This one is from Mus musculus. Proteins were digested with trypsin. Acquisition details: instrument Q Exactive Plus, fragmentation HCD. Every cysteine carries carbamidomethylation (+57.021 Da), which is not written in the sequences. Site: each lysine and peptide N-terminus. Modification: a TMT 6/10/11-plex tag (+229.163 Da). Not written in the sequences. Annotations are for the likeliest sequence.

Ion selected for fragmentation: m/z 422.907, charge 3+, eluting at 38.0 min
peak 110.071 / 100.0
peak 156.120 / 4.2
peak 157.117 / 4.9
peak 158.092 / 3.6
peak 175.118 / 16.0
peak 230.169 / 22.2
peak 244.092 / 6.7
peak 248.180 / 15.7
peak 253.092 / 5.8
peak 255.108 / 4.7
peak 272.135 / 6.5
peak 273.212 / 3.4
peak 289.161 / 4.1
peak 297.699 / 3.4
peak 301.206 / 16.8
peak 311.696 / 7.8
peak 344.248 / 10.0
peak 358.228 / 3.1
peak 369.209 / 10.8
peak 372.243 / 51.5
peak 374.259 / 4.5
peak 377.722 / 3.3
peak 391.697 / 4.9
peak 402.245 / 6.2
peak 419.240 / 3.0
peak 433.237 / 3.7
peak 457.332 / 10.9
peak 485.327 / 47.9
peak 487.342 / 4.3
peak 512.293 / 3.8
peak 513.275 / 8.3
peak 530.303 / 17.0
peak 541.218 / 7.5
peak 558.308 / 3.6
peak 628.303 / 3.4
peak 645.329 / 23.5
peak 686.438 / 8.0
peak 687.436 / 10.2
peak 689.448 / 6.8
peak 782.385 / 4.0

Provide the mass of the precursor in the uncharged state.
The calculation (m/z − 1.00728) × 3 returns 1265.699 Da.

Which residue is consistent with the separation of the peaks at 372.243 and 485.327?
The spacing comes out at 113.084. That corresponds to leucine or isoleucine (L/I), residue mass 113.084.

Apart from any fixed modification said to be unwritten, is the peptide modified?
No modification to report.

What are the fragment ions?
y1 175.12
y2 289.16
y3 402.25
y4 530.30
y5 645.33
y6 782.39
y6++ 391.70
b1 301.21
b2 372.24
b3 485.33
b4++ 311.70
b5++ 369.21
b6++ 433.24
y1-NH3 158.09
y2-NH3 272.14
y4-H2O 512.29
y4-NH3 513.28
y5-NH3 628.30
a1 273.21
a2 344.25
a3 457.33
int(DQ) 244.09
int(HD) 253.09
H immonium 110.07
cleaved tag 230.17

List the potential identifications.
AALHDQLNR [confident]